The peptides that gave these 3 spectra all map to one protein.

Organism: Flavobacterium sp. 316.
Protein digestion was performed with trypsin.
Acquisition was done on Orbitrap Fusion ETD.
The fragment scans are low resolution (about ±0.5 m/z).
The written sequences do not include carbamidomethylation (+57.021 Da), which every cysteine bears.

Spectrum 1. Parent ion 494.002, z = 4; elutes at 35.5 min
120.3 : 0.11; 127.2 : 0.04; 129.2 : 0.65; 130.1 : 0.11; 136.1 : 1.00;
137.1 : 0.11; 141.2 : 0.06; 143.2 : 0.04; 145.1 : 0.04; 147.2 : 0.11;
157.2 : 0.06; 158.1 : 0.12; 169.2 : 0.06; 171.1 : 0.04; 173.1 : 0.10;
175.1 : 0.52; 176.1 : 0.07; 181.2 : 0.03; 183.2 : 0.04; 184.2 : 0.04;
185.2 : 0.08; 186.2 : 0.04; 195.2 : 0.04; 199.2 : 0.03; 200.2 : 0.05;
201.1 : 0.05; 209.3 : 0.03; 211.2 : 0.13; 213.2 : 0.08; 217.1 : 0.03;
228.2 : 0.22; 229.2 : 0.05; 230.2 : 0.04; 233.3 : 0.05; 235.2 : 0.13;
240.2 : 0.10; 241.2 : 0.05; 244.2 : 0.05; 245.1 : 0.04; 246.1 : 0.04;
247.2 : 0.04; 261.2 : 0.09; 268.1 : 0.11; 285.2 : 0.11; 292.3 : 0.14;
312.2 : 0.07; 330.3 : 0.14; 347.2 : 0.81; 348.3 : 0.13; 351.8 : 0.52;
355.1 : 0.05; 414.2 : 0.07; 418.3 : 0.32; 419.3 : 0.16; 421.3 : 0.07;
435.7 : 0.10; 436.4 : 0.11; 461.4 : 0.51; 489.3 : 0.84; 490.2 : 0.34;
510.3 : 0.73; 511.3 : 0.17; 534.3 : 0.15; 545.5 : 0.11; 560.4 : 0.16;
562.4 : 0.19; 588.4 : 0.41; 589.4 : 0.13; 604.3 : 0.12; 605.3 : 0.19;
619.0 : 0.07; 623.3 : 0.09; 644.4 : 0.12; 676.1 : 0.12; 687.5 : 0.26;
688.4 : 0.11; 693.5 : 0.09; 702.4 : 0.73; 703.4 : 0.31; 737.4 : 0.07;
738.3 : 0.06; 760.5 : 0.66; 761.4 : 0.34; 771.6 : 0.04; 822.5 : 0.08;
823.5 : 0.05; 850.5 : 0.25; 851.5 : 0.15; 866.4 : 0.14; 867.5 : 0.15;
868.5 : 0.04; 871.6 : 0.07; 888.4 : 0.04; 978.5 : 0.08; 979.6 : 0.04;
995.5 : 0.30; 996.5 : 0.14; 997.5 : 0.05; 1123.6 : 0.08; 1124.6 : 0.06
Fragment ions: 129.2: a1 | 136.1: immonium Y | 157.2: y1-H2O | 158.1: y1-NH3 | 175.1: y1 | 312.2: y5++ | 347.2: y3 | 418.3: b3 | 461.4: a4 | 489.3: b4 | 490.2: b4 iso1 | 510.3: y4 | 511.3: y4 iso1 | 545.5: b9-H2O++ | 560.4: a5 | 562.4: y9++ | 588.4: b5 | 589.4: b5 iso1 | 605.3: y5-H2O | 619.0: b10++ | 623.3: y5 | 676.1: b11++ | 687.5: b6 | 688.4: b6 iso1 | 693.5: y11++ | 737.4: y6 | 822.5: a7 | 850.5: b7 | 851.5: b7 iso1 | 866.4: y7 | 995.5: y8 | 996.5: y8 iso1 | 1123.6: y9 | 1124.6: y9 iso1
Candidate: RFNAVVYKEENLYGDR
Reliability: 0.99
Runners-up: none found

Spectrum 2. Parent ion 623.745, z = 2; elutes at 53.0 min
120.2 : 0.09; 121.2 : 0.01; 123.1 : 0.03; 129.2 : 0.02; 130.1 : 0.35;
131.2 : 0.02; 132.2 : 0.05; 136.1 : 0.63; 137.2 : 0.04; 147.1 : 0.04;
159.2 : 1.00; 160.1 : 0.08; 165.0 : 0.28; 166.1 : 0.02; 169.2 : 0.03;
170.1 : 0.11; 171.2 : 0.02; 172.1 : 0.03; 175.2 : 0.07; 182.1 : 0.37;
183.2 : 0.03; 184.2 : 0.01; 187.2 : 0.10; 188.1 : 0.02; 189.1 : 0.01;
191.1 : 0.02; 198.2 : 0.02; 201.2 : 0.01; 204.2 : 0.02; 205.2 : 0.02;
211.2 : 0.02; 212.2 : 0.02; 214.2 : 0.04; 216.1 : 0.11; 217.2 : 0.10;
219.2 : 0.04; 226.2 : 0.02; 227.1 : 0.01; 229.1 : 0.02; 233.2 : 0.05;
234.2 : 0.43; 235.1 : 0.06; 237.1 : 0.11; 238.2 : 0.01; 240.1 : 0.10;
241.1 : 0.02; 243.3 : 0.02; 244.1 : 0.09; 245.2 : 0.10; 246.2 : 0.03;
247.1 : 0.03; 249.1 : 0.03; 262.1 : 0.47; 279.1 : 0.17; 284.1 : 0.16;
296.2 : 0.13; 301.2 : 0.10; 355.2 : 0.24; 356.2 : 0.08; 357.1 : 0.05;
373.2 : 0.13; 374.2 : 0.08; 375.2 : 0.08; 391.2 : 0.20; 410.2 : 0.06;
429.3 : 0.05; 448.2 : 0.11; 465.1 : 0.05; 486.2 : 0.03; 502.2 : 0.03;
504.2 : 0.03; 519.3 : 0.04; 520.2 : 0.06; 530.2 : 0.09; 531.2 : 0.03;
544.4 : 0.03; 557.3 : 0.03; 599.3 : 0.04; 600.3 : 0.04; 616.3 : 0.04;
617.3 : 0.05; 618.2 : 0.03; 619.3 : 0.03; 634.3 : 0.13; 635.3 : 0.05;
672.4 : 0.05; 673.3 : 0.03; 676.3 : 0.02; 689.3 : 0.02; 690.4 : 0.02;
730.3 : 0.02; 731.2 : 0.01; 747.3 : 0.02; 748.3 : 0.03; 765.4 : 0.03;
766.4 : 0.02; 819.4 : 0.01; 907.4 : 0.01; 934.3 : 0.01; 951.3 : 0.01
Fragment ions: 120.2: immonium F | 136.1: immonium Y | 159.2: immonium W | 165.0: y1-NH3 | 182.1: y1 | 234.2: a2 | 244.1: b2-H2O | 245.2: b2-NH3 | 262.1: b2 | 279.1: y2-NH3 | 296.2: y2 | 373.2: b3-H2O | 391.2: b3 | 502.2: b4-NH3 | 519.3: b4 | 616.3: b5-H2O | 617.3: b5-NH3 | 634.3: b5 | 635.3: b5 iso1 | 747.3: b6-H2O | 748.3: b6-NH3 | 765.4: b6 | 766.4: b6 iso1
Candidate: NFEQDMWNY
Reliability: 0.99
Runners-up: none found

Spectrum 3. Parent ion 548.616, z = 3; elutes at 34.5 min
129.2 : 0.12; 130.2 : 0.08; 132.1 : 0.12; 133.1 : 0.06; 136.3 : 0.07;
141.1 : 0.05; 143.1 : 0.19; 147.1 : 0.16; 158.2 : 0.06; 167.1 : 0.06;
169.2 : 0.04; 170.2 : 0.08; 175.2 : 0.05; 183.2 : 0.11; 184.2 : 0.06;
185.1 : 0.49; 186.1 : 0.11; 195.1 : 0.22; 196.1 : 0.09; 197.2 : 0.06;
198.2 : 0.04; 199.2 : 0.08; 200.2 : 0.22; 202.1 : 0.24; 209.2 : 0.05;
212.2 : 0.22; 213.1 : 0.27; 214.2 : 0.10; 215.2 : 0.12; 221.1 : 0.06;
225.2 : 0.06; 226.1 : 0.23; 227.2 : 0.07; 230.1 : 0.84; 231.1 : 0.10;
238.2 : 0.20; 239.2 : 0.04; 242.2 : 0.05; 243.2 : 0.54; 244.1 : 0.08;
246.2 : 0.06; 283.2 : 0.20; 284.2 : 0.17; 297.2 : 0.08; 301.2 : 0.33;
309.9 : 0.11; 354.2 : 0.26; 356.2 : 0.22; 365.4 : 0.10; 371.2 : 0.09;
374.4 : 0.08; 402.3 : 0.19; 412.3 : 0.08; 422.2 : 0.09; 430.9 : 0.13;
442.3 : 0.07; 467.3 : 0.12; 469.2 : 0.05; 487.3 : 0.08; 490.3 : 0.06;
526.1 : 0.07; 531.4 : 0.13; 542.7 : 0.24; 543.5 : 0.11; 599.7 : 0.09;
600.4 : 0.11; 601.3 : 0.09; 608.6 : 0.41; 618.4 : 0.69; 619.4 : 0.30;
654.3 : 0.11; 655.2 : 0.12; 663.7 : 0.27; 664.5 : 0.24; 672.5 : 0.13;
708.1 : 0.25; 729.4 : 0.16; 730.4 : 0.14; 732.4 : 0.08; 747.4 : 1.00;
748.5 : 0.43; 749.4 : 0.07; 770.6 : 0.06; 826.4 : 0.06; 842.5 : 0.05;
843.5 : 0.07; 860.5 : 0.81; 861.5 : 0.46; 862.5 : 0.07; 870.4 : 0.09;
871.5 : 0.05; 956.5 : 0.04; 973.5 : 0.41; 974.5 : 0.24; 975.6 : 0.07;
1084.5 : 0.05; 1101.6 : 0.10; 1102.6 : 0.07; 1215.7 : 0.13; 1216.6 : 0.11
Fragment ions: 129.2: y1-H2O | 147.1: y1 | 202.1: a2 | 212.2: b2-H2O | 213.1: b2-NH3 | 230.1: b2 | 246.2: y2 | 283.2: b3-H2O | 301.2: b3 | 309.9: y5++ | 374.4: y6++ | 402.3: y3 | 430.9: y7++ | 487.3: y8++ | 526.1: b5-NH3 | 531.4: y4 | 600.4: y5-H2O | 608.6: y10++ | 618.4: y5 | 619.4: y5 iso1 | 654.3: b6-NH3 | 672.5: y11++ | 708.1: y12++ | 729.4: y6-H2O | 747.4: y6 | 748.5: y6 iso1 | 842.5: y7-H2O | 843.5: y7-NH3 | 860.5: y7 | 861.5: y7 iso1 | 973.5: y8 | 974.5: y8 iso1 | 1101.6: y9 | 1102.6: y9 iso1 | 1215.7: y10 | 1216.6: y10 iso1
Candidate: DNAQNQLLESERVK
Reliability: 0.99
Runners-up: none found

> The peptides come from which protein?
Gliding motility protein GldO (BB050_00766, A0A1G5KDD9, Flavobacterium anhuiense).

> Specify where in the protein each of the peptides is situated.
RFNAVVYKEENLYGDR (280-295), DNAQNQLLESERVK (303-316), NFEQDMWNY (321-329).

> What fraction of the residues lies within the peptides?
Residues covered: 39; residues in the protein: 329; coverage: 12%.